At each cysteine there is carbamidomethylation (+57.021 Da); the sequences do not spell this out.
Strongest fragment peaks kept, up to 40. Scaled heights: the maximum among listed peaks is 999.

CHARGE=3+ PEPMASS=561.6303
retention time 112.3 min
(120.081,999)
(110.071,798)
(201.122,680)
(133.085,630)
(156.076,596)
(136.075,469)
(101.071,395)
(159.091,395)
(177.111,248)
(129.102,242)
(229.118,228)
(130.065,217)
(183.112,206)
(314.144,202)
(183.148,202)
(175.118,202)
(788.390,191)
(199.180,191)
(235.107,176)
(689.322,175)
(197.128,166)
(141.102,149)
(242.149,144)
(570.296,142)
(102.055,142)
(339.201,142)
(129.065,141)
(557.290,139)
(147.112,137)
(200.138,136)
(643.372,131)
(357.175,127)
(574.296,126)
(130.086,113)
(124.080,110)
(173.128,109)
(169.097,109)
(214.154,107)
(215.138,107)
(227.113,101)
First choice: DLQISPIQVDFISAH (0.99)
PTMs: none
Formula: C76H119N19O24
Monoisotopic mass: 1681.8675 Da
Error: +0.9 ppm
Matched intensity: 51%
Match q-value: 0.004
Peak assignments:
* 101.071 = immonium Q
* 110.071 = immonium H
* 120.081 = immonium F
* 156.076 = y1
* 201.122 = a2
* 214.154 = int(LQ-CO)
* 227.113 = y2
* 229.118 = b2
* 242.149 = int(LQ)
* 314.144 = y3
* 339.201 = int(PIQ)
* 357.175 = b3
* 557.290 = b5
* 574.296 = y5
* 689.322 = y6
* 788.390 = y7

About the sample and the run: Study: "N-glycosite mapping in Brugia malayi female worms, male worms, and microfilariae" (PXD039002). Taxon: Brugia malayi. The study maps N-linked glycosylation sites across the proteome of the filarial parasite Brugia malayi at three host stages: adult female worms, adult male worms and microfilariae. Tryptic peptides were deglycosylated with PNGase F in 18O water, either without enrichment (total) or after Fbs1-GYR enrichment of N-glycopeptides. Each stage sample was a pooled lysate analysed in technical triplicate. The peptides result from digestion with trypsin. Mass spectrometer Q Exactive, fragmentation HCD.